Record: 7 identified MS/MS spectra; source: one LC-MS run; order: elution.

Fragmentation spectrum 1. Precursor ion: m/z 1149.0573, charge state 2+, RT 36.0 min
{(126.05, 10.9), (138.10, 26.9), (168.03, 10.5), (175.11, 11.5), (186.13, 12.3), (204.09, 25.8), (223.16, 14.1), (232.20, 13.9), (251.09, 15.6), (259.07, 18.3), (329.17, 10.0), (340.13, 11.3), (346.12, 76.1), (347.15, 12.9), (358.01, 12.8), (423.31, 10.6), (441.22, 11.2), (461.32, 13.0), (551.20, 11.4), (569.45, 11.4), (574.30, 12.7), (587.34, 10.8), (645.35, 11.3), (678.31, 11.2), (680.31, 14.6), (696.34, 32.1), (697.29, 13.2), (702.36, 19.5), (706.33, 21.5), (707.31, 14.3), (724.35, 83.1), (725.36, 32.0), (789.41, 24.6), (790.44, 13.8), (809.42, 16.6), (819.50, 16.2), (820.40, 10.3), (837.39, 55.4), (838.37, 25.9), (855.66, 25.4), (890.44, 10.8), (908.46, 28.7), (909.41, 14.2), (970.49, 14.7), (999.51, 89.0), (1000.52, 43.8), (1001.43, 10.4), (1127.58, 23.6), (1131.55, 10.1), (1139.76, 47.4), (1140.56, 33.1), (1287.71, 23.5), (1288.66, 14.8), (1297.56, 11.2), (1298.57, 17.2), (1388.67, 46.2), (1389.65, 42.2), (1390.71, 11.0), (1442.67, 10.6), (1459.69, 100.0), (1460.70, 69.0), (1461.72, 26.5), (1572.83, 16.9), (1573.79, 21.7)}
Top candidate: EEVTQHIATC(+57.02)QPLSGALDNGR at M+1 [99%]
Peak annotations: 175.11 [y1+] | 232.20 [y2+] | 346.12 [y3+] | 461.32 [y4+] | 574.30 [y5+] | 645.35 [y6+] | 702.36 [y7+] | 789.41 [y8+] | 999.51 [y10+] | 1127.58 [y11+] | 1287.71 [y12+] | 1388.67 [y13+] | 1459.69 [y14+] | 1572.83 [y15+] | 855.66 [y16++] | 259.07 [b2+] | 587.34 [b5+] | 724.35 [b6+] | 837.39 [b7+] | 908.46 [b8+] | 1297.56 [b11+] | 329.17 [y3-NH3+] | 1442.67 [y14-NH3+] | 340.13 [b3-H2O+] | 441.22 [b4-H2O+] | 706.33 [b6-H2O+] | 819.50 [b7-H2O+] | 890.44 [b8-H2O+] | 696.34 [a6+] | 809.42 [a7+] | 1139.76 [precursor-H2O++] | 725.36 [b6+ isotope] | 790.44 [y8+ isotope] | 838.37 [b7+ isotope] | 909.41 [b8+ isotope] | 1000.52 [y10+ isotope] | 1288.66 [y12+ isotope] | 1389.65 [y13+ isotope] | 1460.70 [y14+ isotope]

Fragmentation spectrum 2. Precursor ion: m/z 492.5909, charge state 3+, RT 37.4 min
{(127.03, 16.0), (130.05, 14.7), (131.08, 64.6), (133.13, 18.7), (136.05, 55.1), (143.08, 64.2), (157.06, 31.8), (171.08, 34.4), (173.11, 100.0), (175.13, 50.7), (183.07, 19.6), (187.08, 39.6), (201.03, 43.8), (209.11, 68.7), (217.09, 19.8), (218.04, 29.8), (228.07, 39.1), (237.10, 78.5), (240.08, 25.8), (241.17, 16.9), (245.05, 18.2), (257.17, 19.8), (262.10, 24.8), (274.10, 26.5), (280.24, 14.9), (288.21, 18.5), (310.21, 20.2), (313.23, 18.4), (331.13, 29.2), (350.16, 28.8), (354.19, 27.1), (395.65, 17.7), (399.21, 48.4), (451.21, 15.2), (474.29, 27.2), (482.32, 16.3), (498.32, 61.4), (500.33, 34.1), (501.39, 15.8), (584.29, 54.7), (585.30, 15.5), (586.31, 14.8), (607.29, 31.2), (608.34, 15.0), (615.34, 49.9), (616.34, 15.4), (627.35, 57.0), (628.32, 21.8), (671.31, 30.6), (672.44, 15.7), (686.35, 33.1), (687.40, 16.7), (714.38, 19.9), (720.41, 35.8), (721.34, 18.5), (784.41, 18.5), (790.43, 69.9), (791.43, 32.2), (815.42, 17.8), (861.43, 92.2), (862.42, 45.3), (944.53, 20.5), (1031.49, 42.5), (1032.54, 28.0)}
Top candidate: LC(+57.02)GLGLAYEVHSR at M+1 [99%]
Peak annotations: 175.13 [y1+] | 262.10 [y2+] | 399.21 [y3+] | 498.32 [y4+] | 627.35 [y5+] | 790.43 [y6+] | 861.43 [y7+] | 1031.49 [y9+] | 274.10 [b2+] | 331.13 [b3+] | 607.29 [b11++] | 313.23 [b3-H2O+] | 136.05 [immonium Y] | 628.32 [y5+ isotope] | 791.43 [y6+ isotope] | 862.42 [y7+ isotope] | 1032.54 [y9+ isotope]

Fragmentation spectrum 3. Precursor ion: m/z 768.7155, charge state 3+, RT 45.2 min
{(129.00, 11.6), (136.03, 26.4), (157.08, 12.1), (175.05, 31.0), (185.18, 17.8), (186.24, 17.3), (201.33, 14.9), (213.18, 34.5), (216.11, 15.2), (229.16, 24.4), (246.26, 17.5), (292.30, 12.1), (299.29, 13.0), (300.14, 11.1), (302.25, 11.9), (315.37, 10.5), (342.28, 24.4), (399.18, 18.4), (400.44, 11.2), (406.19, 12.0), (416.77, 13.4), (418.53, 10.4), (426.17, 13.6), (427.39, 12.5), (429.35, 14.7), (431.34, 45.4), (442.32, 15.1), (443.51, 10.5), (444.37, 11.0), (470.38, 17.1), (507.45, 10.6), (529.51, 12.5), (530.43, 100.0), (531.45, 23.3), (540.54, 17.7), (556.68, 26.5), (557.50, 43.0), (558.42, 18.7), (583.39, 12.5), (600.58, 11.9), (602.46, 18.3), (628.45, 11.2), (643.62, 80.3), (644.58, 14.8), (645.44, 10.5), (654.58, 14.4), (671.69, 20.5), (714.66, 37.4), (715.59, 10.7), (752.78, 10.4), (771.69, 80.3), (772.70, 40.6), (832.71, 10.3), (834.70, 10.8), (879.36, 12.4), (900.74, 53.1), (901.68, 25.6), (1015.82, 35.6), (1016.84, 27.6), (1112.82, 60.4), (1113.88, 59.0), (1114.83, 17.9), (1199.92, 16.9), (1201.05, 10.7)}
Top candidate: LDSQLNYQAASPDEGALVNAAR at M+1 [98%]
Peak annotations: 175.05 [y1+] | 246.26 [y2+] | 431.34 [y4+] | 530.43 [y5+] | 643.62 [y6+] | 714.66 [y7+] | 771.69 [y8+] | 900.74 [y9+] | 1015.82 [y10+] | 1112.82 [y11+] | 1199.92 [y12+] | 600.58 [y12++] | 444.37 [b4+] | 557.50 [b5+] | 834.70 [b7+] | 540.54 [b5-NH3+] | 654.58 [b6-NH3+] | 201.33 [a2+] | 529.51 [a5+] | 671.69 [y14++ or b6+] | 531.45 [y5+ isotope] | 558.42 [b5+ isotope] | 644.58 [y6+ isotope] | 715.59 [y7+ isotope] | 772.70 [y8+ isotope] | 901.68 [y9+ isotope] | 1016.84 [y10+ isotope] | 1201.05 [y12+ isotope]

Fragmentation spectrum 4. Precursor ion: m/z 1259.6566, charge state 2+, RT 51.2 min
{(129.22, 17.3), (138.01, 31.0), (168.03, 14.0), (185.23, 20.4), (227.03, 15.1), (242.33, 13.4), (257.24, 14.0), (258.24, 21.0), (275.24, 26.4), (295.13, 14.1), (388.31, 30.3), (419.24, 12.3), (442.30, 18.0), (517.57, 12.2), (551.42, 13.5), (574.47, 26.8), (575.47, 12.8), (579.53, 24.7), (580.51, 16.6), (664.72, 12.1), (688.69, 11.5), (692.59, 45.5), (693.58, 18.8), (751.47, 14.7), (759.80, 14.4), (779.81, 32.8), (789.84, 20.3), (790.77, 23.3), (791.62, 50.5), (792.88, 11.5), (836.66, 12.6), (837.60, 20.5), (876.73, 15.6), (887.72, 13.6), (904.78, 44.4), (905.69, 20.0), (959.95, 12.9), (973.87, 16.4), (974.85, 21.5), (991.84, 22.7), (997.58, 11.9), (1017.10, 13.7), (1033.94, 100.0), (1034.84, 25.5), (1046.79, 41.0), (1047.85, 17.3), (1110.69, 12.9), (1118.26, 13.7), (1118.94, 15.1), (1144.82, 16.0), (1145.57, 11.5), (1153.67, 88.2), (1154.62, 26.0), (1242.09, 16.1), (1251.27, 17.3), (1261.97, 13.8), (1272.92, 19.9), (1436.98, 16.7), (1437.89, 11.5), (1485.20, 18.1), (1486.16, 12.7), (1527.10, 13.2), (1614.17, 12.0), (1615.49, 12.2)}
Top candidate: VIPSQEHLSGPLPEPFTNGEIQK at M+1 [98%]
Peak annotations: 275.24 [y2+] | 388.31 [y3+] | 517.57 [y4+] | 574.47 [y5+] | 688.69 [y6+] | 789.84 [y7+] | 1033.94 [y9+] | 1527.10 [y14+] | 1614.17 [y15+] | 791.62 [b7+] | 904.78 [b8+] | 991.84 [b9+] | 1485.20 [b14+] | 887.72 [b8-NH3+] | 973.87 [b9-H2O+] | 974.85 [b9-NH3+] | 185.23 [a2+] | 876.73 [a8+] | 575.47 [y5+ isotope] | 905.69 [b8+ isotope] | 1034.84 [y9+ isotope] | 1486.16 [b14+ isotope]

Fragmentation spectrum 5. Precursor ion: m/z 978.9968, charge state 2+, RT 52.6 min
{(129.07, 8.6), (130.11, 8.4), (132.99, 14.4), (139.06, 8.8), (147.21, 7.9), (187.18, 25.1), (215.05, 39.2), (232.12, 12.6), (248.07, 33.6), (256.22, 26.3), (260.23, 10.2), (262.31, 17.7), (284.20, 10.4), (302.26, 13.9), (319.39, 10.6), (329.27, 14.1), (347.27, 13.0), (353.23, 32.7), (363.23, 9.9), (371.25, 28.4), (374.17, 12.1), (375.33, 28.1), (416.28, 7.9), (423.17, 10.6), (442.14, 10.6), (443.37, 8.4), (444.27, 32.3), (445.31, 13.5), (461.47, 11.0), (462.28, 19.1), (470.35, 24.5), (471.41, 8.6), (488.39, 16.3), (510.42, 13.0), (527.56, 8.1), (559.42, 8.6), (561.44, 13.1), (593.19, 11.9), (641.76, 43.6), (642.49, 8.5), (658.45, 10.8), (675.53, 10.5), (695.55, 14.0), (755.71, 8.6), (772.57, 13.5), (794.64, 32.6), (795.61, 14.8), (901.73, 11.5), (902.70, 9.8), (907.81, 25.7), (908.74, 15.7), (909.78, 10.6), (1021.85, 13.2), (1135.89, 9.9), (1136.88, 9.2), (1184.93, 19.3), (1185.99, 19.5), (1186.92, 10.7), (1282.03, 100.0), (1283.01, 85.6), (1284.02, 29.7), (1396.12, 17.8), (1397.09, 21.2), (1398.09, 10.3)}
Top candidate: DVSC(+57.02)VNPPSVENAVILDK at M+1 [99%]
Peak annotations: 147.21 [y1+] | 262.31 [y2+] | 375.33 [y3+] | 488.39 [y4+] | 901.73 [y8+] | 1184.93 [y11+] | 593.19 [y11++] | 1282.03 [y12+] | 641.76 [y12++] | 1396.12 [y13+] | 215.05 [b2+] | 302.26 [b3+] | 462.28 [b4+] | 561.44 [b5+] | 675.53 [b6+] | 284.20 [b3-H2O+] | 444.27 [b4-H2O+] | 187.18 [a2+] | 658.45 [b6-NH3+ or y6+] | 772.57 [y7+ or b7+] | 445.31 [b4-H2O+ isotope] | 1283.01 [y12+ isotope]

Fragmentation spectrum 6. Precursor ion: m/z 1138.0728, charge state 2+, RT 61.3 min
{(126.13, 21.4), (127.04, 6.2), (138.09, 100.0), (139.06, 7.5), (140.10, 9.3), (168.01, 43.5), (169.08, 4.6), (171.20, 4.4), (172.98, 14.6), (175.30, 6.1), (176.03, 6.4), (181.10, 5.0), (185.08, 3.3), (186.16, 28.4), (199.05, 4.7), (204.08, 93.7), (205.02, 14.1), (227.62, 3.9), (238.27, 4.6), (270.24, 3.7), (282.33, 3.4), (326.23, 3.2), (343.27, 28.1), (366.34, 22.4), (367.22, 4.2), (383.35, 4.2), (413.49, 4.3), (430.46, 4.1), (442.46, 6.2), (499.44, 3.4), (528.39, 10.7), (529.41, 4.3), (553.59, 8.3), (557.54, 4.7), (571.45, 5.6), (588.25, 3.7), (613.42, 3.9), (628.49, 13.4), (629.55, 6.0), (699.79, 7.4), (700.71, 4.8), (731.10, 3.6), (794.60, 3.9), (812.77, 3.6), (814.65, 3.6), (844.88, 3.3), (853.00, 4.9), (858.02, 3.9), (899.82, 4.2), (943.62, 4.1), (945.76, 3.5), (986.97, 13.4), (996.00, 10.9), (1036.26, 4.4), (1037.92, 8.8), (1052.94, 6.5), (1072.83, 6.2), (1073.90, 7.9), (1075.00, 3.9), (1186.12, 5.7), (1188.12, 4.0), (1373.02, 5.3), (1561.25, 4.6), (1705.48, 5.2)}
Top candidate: TALPTSGSSTGELEMLAGEVPAR at M+1 [90%]
Peak annotations: 175.30 [y1+] | 343.27 [y3+] | 442.46 [y4+] | 812.77 [y8+] | 943.62 [y9+] | 1072.83 [y10+] | 172.98 [b2+] | 383.35 [b4+] | 326.23 [y3-NH3+] | 794.60 [y8-H2O+] | 366.34 [b4-NH3+] | 553.59 [b6-H2O+ or y5-H2O+] | 628.49 [b7+ or y6+] | 367.22 [b4-NH3+ isotope]

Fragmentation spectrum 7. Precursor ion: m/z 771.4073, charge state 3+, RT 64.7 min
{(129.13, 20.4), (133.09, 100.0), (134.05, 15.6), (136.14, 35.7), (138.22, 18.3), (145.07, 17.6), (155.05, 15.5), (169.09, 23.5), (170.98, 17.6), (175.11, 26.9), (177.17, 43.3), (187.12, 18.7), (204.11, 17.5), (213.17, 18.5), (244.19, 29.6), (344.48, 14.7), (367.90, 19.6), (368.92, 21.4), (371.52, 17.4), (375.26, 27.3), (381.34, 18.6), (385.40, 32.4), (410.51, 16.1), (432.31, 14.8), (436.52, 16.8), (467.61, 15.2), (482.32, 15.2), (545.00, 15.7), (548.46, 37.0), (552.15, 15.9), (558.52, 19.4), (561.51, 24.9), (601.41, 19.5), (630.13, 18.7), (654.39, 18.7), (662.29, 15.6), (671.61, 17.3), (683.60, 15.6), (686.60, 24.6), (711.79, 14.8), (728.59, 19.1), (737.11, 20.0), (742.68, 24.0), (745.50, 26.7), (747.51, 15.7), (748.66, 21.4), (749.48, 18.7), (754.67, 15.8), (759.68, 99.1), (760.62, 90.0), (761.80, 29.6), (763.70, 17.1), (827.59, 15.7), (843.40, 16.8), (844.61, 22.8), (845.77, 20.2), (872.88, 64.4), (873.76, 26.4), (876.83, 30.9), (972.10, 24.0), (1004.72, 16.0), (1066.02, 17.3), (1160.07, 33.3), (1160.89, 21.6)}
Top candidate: NEDAQIN(+0.98)GPVISTVIPNYPIR at M+1 [85%]; anything else [15%]
Peak annotations: 175.11 [y1+] | 385.40 [y3+] | 548.46 [y4+] | 759.68 [y6+] | 872.88 [y7+] | 1160.07 [y10+] | 686.60 [y12++] | 763.70 [y14++] | 244.19 [b2+] | 558.52 [b5+] | 843.40 [b8+] | 654.39 [b6-NH3+] | 662.29 [y5+ or b13-H2O++] | 136.14 [immonium Y] | 873.76 [y7+ isotope] | 1160.89 [y10+ isotope]

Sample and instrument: Sample from Sus scrofa domesticus. Proteomics of seminal plasma extracellular vesicles from boars with extremely high or low sperm motility, to find protein biomarkers related to sperm motility. Twelve boars were studied, six per motility group. Extracellular vesicles isolated from seminal plasma by differential ultracentrifugation and 0.22 µm filtration; lysed in 8 M urea, reduced, alkylated, trypsin-digested by FASP; C18 nano-LC with 12-step separation on Orbitrap Fusion, data-dependent MS/MS. Sample details: strain: Yorkshire; material: seminal plasma extracellular vesicles; extract: ultracentrifugation-isolated vesicles, urea lysis, FASP trypsin digest. Proteolytic enzyme: trypsin. Instrument: Orbitrap Fusion (fragmentation by HCD). MS2 resolution: low (0.5 m/z tolerance).